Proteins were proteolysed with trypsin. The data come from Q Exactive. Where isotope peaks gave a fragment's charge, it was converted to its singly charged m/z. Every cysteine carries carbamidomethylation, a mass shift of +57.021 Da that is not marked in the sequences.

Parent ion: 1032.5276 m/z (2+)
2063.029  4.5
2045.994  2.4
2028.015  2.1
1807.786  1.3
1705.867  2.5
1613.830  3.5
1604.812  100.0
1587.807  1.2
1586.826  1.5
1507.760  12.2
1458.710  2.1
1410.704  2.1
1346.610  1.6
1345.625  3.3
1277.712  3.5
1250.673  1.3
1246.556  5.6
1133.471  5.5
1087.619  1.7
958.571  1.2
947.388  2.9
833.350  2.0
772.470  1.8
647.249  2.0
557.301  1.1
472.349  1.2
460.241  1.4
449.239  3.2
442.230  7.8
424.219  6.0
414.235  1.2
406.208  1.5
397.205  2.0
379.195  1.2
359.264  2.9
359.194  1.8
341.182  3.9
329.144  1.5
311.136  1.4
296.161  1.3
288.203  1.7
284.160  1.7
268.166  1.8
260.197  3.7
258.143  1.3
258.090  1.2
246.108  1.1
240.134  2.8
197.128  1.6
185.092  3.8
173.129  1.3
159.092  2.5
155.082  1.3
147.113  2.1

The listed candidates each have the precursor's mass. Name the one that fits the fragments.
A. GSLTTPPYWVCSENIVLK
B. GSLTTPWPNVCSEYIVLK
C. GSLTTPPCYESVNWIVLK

C, namely GSLTTPPCYESVNWIVLK.

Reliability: 99%
What each peak is:
147.113	y1
159.092	immonium W
240.134	b3-H2O
258.090	int PC
258.143	b3
260.197	y2
296.161	int TPP
341.182	b4-H2O
359.194	b4
359.264	y3
397.205	int TTPP
442.230	b5-H2O
460.241	b5
472.349	y4
557.301	b6
647.249	int PPCYE
772.470	y6
958.571	y8
1087.619	y9
1250.673	y10
1410.704	y11
1507.760	y12
1586.826	y13-H2O
1587.807	y13-NH3
1604.812	y13
1705.867	y14